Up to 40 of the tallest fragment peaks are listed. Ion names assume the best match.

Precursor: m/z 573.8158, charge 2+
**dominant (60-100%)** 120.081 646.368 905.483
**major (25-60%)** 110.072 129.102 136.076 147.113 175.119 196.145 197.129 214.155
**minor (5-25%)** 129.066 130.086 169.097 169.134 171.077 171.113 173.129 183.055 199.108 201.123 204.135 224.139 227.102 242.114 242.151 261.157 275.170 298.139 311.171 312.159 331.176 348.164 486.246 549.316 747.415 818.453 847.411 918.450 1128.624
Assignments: 646.368 [y5] | 905.483 [y8] | 175.119 [y1] | 214.155 [a2] | 312.159 [b3-NH3] | 224.139 [b2-H2O] | 747.415 [y6] | 549.316 [y4] | 311.171 [b3-H2O] | 818.453 [y7] | 242.151 [b2] | 348.164 [y2-NH3]
Peptide call: QLSATPALW(kyn)R - 90%
Monoisotopic mass: 1145.6193 Da | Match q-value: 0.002 | Neutral mass: 1145.617 Da

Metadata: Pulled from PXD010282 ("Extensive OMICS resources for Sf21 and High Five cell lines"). Species listed for the study: Spodoptera frugiperda and Trichoplusia ni. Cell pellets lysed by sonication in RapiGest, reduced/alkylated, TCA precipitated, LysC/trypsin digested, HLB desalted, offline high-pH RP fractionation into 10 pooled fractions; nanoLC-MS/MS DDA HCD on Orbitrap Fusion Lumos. The sample: strain: Sf21; material: cells; extract: tryptic peptides, high pH reversed-phase prefractionated; method: MaxQuant Andromeda peak list, HCD FTMS. Peptides were generated by digestion with trypsin. Note that fragments of known charge are reported as if singly charged.